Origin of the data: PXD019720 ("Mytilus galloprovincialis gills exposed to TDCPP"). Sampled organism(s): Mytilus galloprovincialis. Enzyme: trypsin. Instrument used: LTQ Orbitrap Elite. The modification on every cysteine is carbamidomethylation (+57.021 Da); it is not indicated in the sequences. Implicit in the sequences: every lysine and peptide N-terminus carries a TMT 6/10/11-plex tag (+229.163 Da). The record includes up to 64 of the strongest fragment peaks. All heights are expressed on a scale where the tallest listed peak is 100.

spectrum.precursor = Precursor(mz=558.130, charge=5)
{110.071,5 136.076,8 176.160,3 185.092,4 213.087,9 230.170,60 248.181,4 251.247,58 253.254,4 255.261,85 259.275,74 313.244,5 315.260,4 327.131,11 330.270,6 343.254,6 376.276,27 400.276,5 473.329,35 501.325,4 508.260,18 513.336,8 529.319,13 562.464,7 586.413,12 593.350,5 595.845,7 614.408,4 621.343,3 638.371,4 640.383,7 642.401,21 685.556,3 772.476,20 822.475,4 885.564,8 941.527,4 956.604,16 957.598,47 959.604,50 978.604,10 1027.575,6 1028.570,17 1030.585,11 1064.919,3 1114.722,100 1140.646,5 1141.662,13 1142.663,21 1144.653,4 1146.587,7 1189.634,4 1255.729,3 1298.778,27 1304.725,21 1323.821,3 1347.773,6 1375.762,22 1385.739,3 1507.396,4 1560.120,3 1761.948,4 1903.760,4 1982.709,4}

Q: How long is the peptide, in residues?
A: A total of 16 residues.

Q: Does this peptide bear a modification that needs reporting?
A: No, there is none to report.

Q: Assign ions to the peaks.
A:
* 376.276 = y1
* 513.336 = y2
* 593.350 = y6 2+
* 1298.778 = y7
* 508.260 = b2
* 621.343 = b3
* 978.604 = b4
* 595.845 = b6 2+
* 1304.725 = b7
* 1375.762 = b8
* 1347.773 = a8
* 110.071 = immonium H
* 136.076 = immonium Y
* 230.170 = whole tag

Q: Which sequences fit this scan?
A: YDLKPDNAILAEDKHK (high)

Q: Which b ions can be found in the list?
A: b2, b3, b4, b6, b7 and b8.